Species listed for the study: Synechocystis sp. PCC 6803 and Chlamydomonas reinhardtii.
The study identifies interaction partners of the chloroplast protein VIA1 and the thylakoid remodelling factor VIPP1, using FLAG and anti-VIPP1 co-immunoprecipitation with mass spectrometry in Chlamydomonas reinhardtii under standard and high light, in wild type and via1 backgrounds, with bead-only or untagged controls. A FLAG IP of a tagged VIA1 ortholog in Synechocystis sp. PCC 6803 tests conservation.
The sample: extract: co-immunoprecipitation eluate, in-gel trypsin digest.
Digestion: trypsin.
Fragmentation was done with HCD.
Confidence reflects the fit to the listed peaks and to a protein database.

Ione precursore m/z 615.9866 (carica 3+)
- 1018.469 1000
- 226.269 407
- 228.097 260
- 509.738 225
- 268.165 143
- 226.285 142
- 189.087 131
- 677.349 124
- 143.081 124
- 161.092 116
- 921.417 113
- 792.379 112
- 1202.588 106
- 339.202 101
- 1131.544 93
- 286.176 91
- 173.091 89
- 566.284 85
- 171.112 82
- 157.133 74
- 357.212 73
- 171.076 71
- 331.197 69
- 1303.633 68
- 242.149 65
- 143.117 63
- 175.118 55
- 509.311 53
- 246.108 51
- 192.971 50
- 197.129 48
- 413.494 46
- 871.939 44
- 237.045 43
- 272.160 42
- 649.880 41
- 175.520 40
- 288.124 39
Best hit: STGLAITALPEDFAFHR
Est. probability: 0.99
PTMs: none
Molecular formula: C84H128N22O25
Monoisotopic mass: 1844.9421 Da
Precursor mass error: -2.2 ppm
Bonds covered: 10 of 16
Taxon: Chlamydomonas reinhardtii
Precursor neutral mass: 1844.938 Da
Assignments:
m/z 143.117: internal-GL-CO
m/z 161.092: a2
m/z 171.076: b2-H2O
m/z 171.112: internal-GL
m/z 173.091: internal-TA
m/z 175.118: y1
m/z 189.087: b2
m/z 228.097: b3-H2O
m/z 242.149: internal-GLA
m/z 246.108: b3
m/z 268.165: internal-AIT-H2O
m/z 272.160: internal-TGL
m/z 286.176: internal-AIT
m/z 357.212: internal-AITA
m/z 509.738: y8^2
m/z 566.284: y9^2
m/z 677.349: y5
m/z 792.379: y6
m/z 921.417: y7
m/z 1018.469: y8
m/z 1131.544: y9
m/z 1202.588: y10
m/z 1303.633: y11